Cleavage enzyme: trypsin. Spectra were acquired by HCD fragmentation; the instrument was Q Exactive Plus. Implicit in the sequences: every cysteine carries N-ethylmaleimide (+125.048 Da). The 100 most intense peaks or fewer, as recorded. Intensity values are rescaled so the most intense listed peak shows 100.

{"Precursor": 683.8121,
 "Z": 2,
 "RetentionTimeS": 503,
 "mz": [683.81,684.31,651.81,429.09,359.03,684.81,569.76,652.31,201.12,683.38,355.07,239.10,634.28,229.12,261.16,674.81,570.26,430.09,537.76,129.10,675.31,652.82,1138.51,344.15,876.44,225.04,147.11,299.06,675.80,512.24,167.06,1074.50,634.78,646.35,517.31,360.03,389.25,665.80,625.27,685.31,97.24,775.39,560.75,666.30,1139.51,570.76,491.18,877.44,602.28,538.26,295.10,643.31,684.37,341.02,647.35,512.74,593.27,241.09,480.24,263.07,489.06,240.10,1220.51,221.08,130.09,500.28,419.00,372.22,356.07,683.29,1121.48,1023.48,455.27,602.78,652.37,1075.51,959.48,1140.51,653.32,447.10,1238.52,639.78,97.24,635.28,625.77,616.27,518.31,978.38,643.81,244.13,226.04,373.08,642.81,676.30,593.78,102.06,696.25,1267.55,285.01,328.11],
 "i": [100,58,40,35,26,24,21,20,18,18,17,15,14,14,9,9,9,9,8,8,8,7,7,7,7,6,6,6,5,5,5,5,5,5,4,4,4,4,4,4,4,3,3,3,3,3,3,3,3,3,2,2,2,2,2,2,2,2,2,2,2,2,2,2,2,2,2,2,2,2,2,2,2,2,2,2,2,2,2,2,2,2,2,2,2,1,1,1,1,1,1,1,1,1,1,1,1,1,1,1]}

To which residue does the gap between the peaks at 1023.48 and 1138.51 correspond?
The observed gap, 115.03, agrees with the residue mass of aspartate (D), 115.03.

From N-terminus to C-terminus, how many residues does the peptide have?
Length: 11 residues.

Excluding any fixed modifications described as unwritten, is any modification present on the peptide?
Yes. Modification(s): oxidation on M4.

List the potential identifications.
VEDM(+15.99)TEEQKNK - almost certain, 99%

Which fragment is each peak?
147.11 y1
261.16 y2
389.25 y3
517.31 y4
646.35 y5
775.39 y6
876.44 y7
1023.48 y8
512.24 y8^2
1138.51 y9
569.76 y9^2
1267.55 y10
634.28 y10^2
229.12 b2
344.15 b3
491.18 b4
978.38 b8
1220.51 b10
129.10 y1-H2O
130.09 y1-NH3
244.13 y2-NH3
372.22 y3-NH3
500.28 y4-NH3
959.48 y8-CH4SO
480.24 y8-CH4SO^2
1074.50 y9-CH4SO
1121.48 y9-NH3
537.76 y9-CH4SO^2
560.75 y9-H2O^2
602.28 y10-CH4SO^2
625.27 y10-H2O^2
201.12 a2
651.81 prec-CH4SO^2
674.81 prec-H2O^2
683.81 prec^2
102.06 Imm-E
512.74 y8^2 iso1
518.31 y4 iso1
538.26 y9-CH4SO^2 iso1
570.26 y9^2 iso1
570.76 y9^2 iso2
602.78 y10-CH4SO^2 iso1
625.77 y10-H2O^2 iso1
634.78 y10^2 iso1
635.28 y10^2 iso2
647.35 y5 iso1
652.31 prec-CH4SO^2 iso1
652.82 prec-CH4SO^2 iso2
653.32 prec-CH4SO^2 iso3
675.31 prec-H2O^2 iso1
675.80 prec-H2O^2 iso2
676.30 prec-H2O^2 iso3
684.31 prec^2 iso1
684.81 prec^2 iso2
685.31 prec^2 iso3
877.44 y7 iso1
1075.51 y9-CH4SO iso1
1139.51 y9 iso1
1140.51 y9 iso2

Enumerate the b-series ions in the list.
b2, b3, b4, b8 and b10.

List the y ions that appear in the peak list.
y1, y2, y3, y4, y5, y6, y7, y8, y9 and y10.

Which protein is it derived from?
Stress-induced-phosphoprotein 1 (Stip1, Q9VPN5), residues 162 to 172.

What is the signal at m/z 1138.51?
The peak at m/z 1138.51 is y9: the last 9 residues (DMTEEQKNK), charge 1+.